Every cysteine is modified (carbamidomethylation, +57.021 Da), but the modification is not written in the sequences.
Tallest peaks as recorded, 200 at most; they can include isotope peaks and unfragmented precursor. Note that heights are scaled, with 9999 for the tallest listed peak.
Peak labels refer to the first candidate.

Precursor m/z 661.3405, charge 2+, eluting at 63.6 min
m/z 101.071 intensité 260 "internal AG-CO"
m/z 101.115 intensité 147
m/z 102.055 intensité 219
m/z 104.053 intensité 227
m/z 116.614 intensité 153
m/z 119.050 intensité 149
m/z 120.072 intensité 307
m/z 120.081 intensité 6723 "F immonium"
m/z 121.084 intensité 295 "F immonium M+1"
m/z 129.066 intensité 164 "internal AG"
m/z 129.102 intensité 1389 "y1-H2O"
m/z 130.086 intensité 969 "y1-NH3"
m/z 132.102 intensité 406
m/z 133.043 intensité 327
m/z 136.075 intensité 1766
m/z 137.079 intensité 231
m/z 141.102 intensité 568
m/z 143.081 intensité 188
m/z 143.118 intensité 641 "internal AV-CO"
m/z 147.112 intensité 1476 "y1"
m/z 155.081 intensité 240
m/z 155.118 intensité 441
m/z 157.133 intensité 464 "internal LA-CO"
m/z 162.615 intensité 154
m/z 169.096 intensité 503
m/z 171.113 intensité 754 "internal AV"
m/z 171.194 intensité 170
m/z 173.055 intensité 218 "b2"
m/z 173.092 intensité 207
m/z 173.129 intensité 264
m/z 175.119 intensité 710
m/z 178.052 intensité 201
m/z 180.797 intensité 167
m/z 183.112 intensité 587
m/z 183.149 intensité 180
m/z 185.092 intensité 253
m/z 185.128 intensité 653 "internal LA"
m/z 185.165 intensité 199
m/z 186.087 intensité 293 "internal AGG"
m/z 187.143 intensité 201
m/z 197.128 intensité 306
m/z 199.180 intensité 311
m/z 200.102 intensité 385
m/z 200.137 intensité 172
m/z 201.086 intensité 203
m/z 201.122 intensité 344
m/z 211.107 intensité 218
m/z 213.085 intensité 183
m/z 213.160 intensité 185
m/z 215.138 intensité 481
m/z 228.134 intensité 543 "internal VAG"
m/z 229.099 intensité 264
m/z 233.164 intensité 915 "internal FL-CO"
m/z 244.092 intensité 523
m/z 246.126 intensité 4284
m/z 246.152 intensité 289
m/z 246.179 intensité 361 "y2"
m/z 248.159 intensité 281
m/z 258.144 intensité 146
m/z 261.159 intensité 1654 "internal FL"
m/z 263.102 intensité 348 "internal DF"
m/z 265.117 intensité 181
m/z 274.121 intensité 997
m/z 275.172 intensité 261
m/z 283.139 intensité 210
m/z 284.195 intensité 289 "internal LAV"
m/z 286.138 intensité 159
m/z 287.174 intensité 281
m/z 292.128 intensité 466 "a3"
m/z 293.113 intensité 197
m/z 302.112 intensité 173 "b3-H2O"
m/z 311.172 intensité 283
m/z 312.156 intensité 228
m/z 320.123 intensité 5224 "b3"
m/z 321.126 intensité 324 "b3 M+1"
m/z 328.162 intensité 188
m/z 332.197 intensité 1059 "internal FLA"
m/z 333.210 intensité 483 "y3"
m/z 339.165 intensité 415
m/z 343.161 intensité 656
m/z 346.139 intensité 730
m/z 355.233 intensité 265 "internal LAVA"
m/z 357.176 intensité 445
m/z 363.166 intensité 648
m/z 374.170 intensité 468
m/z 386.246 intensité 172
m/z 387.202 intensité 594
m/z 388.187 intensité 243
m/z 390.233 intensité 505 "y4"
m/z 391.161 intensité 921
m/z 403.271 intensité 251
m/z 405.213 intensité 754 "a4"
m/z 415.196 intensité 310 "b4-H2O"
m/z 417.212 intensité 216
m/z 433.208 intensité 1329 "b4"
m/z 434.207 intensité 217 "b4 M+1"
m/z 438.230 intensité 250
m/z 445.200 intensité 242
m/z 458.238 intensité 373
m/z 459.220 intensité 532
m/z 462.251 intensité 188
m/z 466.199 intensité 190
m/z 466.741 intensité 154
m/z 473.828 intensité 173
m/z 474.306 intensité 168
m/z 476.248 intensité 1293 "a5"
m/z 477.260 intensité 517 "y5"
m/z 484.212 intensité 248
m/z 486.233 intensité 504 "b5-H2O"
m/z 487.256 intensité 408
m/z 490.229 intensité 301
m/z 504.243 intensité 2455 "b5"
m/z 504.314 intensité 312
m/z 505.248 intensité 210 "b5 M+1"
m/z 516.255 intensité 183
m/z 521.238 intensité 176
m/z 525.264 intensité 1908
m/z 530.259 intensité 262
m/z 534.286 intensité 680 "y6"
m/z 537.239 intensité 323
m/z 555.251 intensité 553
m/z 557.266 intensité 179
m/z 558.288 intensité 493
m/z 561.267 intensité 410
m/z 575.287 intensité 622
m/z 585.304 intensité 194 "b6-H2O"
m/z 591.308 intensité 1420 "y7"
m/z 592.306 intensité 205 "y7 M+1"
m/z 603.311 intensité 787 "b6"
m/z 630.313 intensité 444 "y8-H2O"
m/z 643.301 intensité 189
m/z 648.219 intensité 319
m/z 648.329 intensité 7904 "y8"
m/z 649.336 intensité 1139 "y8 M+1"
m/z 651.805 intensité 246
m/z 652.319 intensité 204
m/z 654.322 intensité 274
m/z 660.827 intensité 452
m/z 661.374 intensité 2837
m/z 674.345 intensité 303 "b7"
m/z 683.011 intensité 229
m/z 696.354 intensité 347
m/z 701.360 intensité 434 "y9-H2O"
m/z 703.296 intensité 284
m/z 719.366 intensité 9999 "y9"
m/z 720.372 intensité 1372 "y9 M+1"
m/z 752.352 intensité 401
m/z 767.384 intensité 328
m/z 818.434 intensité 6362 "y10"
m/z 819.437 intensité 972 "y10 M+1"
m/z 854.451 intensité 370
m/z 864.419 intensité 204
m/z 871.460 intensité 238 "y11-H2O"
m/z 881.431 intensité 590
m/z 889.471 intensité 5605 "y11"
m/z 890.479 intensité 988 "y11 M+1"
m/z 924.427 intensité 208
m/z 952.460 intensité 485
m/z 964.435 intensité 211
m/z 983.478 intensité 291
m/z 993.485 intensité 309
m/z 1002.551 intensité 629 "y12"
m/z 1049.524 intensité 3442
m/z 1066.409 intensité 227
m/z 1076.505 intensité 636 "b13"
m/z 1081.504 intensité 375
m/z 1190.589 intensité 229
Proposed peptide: GDFLAVAGGGSGSVK
Estimated confidence: 0.99
Alternatives: -
Mods: none
Chemical formula: C57H92N16O20
Theoretical neutral mass: 1320.6674 Da
Precursor error: -0.7 ppm
Backbone bonds with an ion: 13 of 14
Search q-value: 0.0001
From protein: Uncharacterized protein (AXG93_3546s1160, A0A176WQF5)
Position in protein: 114-128
Neutral mass: 1320.666 Da
Stretches of unproven order: G1-D2

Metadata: Species sampled: Marchantia polymorpha. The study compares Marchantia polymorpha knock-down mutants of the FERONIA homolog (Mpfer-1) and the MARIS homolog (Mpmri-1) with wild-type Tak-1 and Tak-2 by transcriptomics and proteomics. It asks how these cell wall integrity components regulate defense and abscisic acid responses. The sample: run type: fraction series; material: thallus with rhizoids; pooled conditions: Tak-1, Tak-2, Mpfer-1, Mpmri-1; extract: strong cation exchange fractionation; fraction: SCX fraction 5. The sample was digested using trypsin. Acquisition: HCD on Q Exactive Plus.